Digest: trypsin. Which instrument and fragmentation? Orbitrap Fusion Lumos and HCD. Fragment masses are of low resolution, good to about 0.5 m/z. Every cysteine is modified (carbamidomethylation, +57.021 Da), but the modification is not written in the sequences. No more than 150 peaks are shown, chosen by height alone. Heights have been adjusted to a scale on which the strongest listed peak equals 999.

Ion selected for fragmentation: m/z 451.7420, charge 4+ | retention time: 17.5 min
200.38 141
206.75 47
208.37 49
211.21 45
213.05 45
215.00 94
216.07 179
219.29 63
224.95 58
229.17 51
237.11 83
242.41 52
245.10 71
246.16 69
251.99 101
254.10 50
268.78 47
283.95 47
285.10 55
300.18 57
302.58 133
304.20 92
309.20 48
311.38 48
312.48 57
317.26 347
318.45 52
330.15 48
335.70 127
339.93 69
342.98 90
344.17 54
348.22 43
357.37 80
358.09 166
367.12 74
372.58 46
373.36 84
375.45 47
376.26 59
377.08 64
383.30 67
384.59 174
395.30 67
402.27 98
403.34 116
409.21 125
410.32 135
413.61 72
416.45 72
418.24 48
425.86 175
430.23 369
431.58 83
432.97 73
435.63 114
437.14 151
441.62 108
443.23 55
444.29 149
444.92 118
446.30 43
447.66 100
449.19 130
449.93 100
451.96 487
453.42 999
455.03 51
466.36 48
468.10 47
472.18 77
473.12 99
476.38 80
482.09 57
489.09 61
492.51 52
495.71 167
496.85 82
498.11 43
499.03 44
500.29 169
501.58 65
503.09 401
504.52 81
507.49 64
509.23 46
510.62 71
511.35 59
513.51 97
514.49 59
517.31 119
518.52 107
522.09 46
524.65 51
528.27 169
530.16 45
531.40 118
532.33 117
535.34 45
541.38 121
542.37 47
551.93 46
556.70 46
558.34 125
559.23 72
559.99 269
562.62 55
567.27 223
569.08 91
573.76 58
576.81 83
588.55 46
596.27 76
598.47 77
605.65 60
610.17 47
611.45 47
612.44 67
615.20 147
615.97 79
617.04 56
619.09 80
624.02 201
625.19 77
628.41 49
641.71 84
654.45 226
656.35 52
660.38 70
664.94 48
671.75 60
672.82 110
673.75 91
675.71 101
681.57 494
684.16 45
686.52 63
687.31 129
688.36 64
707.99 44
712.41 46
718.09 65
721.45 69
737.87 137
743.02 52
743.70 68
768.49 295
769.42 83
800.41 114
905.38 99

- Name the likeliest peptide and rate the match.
  SKNLDELVHNSHLAAR 99%

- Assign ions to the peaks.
  b2 = 216.07, y3 = 317.26, b3 = 330.15, y4 = 430.23, b4 = 443.23, y9++ = 503.09, b5 = 558.34, y5 = 567.27, y11++ = 624.02, y6 = 654.45, y12++ = 681.57, b6 = 687.31, b6 13C = 688.36, y7 = 768.49, y7 13C = 769.42, b7 = 800.41